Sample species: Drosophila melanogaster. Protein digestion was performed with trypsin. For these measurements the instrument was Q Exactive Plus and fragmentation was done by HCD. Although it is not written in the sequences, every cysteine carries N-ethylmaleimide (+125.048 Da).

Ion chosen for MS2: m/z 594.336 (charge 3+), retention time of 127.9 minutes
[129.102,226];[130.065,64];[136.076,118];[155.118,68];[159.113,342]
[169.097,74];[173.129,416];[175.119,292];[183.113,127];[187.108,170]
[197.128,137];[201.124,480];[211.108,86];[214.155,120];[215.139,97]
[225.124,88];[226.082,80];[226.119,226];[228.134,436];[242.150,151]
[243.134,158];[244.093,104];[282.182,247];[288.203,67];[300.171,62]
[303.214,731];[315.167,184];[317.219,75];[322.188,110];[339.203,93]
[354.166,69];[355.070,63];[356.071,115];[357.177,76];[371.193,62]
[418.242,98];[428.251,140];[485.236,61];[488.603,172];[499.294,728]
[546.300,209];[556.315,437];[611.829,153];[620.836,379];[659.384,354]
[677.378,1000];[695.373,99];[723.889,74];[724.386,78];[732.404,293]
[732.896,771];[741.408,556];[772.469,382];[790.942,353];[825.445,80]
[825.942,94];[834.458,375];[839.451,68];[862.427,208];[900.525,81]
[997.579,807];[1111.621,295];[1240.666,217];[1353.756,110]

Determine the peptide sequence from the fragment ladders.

The precursor appears at m/z 594.336 with charge 3+; its neutral mass is 1779.986 Da.

We read the y series from the C-terminus, starting from water plus a proton (19.018):
y1 175.119: +156.101 = R
y2 303.214: +128.095 = K
y3 418.242: +115.028 = D
y4 546.300: +128.058 = Q
y5 659.384: +113.084 = L/I
y6 772.469: +113.085 = L/I
y7 900.525: +128.056 = Q
y8 997.579: +97.054 = P
y9 1111.621: +114.042 = N
y10 1240.666: +129.045 = E
y11 1353.756: +113.090 = L/I
Delta mass, final y ion to intact peptide (MH+): 427.24 = a stretch that the mass alone does not identify

b series from the N-terminal end, starting value H+ (1.007):
b2 201.124: +200.117 = a gap (could be L/I + S, or T + V, in either order)
b4 428.251: +227.127 = a gap (could be A + R, or L/I + N, or Q + V, in either order)

Partial sequence: [200.117][227.127]LENPQLLQDKR. I and L are not distinguished.

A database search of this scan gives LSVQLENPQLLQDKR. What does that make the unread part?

LS weighs 200.116, for the gap of 200.117.
VQ weighs 227.127, for the gap of 227.127.
The whole peptide comes to 1779.984 Da, against 1779.986 measured.

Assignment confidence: 99%
Marked peaks:
| m/z | ion |
|---|---|
| 175.119 | y1+ |
| 303.214 | y2+ |
| 418.242 | y3+ |
| 546.300 | y4+ |
| 659.384 | y5+ |
| 772.469 | y6+ |
| 900.525 | y7+ |
| 997.579 | y8+ |
| 499.294 | y8++ |
| 1111.621 | y9+ |
| 556.315 | y9++ |
| 1240.666 | y10+ |
| 620.836 | y10++ |
| 1353.756 | y11+ |
| 677.378 | y11++ |
| 741.408 | y12++ |
| 790.942 | y13++ |
| 834.458 | y14++ |
| 201.124 | b2+ |
| 428.251 | b4+ |
| 611.829 | y10-H2O++ |
| 732.404 | y12-H2O++ |
| 732.896 | y12-NH3++ |
| 825.942 | y14-NH3++ |
| 183.113 | b2-H2O+ |
| 282.182 | b3-H2O+ |
| 173.129 | a2+ |
| 159.113 | internal SV-CO |
| 169.097 | internal SV-H2O |
| 187.108 | internal SV |
| 214.155 | internal QL-CO |
| 215.139 | internal LE-CO |
| 225.124 | internal LE-H2O |
| 226.082 | internal EN-H2O |
| 226.119 | internal PQ |
| 228.134 | internal VQ |
| 242.150 | internal QL |
| 243.134 | internal LE |
| 244.093 | internal EN |
| 315.167 | internal SVQ |
| 339.203 | internal PQL |
| 357.177 | internal LEN |
| 371.193 | internal QLE |
| 485.236 | internal QLEN |
| 695.373 | internal PQLLQD |